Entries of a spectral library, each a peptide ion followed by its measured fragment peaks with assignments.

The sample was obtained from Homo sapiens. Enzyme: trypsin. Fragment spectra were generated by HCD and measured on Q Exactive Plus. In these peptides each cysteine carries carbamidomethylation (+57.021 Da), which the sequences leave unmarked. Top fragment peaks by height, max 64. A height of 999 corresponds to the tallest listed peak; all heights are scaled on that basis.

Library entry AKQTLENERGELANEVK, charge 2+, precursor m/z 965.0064
84.0813 256 imm. K-NH3
97.3869 173
107.2182 128
107.2224 333
107.2738 138
107.2780 339
107.3298 53
107.3338 166
129.1022 532 y1-H2O
130.0862 97 y1-NH3
147.1125 337 y1
200.1391 302 b2
244.0921 111 int EN
246.1808 439 y2
285.1550 80
310.1863 116 b3-H2O
328.1977 225 b3
357.2121 106 y3-H2O
375.2228 137 y3
386.2024 54
429.2440 109 b4
489.2657 229 y4
542.3284 86 b5
560.3010 143 y5
671.3655 81 b6
673.3887 129 y6
685.8552 34
720.8712 76 b13²⁺
769.3832 61 b14-NH3²⁺
777.8973 153 b14²⁺
801.4076 122 y14²⁺
828.4197 177
833.4084 100 b15-H2O²⁺
833.9065 177 b15-NH3²⁺
842.4164 999 b15²⁺
856.4291 35 y15-H2O²⁺
856.9282 227 y15-NH3²⁺
859.4469 57 y8
865.4376 350 y15²⁺
869.4334 79
877.9534 134
883.4364 104 b16-NH3²⁺
891.9501 512 b16²⁺
900.9468 76
929.4879 111 y16²⁺
947.4797 85
955.9967 271 parent-H2O²⁺
956.4925 797 parent-NH3²⁺
1015.5443 76 y9
1070.5566 46 b9
1255.5729 61
1256.6207 179 b11
1258.6346 183 y11
1259.6224 73
1369.6864 99
1370.7030 115
1387.6785 152 y12
1440.7430 117 b13
1441.7225 76
1500.7491 95 y13
1554.7605 66
1601.8037 134 y14
1683.8250 147 b15
1684.8077 99
ID confidence: 0.99